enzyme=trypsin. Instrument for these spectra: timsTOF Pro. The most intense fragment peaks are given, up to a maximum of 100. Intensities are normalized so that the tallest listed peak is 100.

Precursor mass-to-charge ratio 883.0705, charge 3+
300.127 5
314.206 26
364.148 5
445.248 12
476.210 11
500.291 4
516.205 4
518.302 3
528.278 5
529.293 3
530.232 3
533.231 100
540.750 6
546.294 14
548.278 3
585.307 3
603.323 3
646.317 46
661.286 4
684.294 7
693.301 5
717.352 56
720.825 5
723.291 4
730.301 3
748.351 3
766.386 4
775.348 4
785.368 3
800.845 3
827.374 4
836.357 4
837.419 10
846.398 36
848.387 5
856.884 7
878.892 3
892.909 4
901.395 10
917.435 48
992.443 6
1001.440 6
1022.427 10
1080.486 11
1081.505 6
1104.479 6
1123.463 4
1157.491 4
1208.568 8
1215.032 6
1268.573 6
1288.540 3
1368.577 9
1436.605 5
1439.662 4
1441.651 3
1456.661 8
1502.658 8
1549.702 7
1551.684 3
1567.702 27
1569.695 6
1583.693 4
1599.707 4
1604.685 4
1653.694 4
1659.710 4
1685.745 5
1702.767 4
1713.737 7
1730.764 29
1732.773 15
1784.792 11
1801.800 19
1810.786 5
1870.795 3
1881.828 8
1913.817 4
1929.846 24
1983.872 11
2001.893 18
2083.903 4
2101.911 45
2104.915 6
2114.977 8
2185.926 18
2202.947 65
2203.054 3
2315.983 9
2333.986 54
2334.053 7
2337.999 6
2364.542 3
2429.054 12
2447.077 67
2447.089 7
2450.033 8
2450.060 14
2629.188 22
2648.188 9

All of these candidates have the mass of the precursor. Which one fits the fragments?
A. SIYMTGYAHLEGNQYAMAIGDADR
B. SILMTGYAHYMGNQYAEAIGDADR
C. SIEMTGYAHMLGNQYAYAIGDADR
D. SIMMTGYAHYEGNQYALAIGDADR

(B)
Match counts for b and y ions: 9 for A, 30 for B, 8 for C and 10 for D.

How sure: 0.99
Peaks accounted for:
314.206  b3
364.148  int(YAE)
445.248  b4
476.210  y4
516.205  y5-NH3
518.302  a5
528.278  b5-H2O
533.231  y5
540.750  y10^2
546.294  b5
585.307  b6-H2O
603.323  b6
646.317  y6
717.352  y7
766.386  b7
775.348  b14-H2O^2
837.419  b8
846.398  y8
856.884  b15-H2O^2
892.909  b16-NH3^2
901.395  b16^2
917.435  y9
992.443  b18-H2O^2
1001.440  b18^2
1080.486  y10
1208.568  y11
1215.032  y22-H2O^2
1268.573  b11
1439.662  b13
1549.702  b14-H2O
1567.702  b14
1702.767  a15
1713.737  b15-NH3
1730.764  b15
1784.792  b16-NH3
1801.800  b16
1810.786  y16
1881.828  y17
1913.817  b17-NH3
1983.872  b18-H2O
2001.893  b18
2083.903  y19-H2O
2101.911  y19
2114.977  b19
2185.926  y20-NH3
2202.947  y20
2315.983  y21-H2O
2333.986  y21
2429.054  y22-H2O
2447.077  y22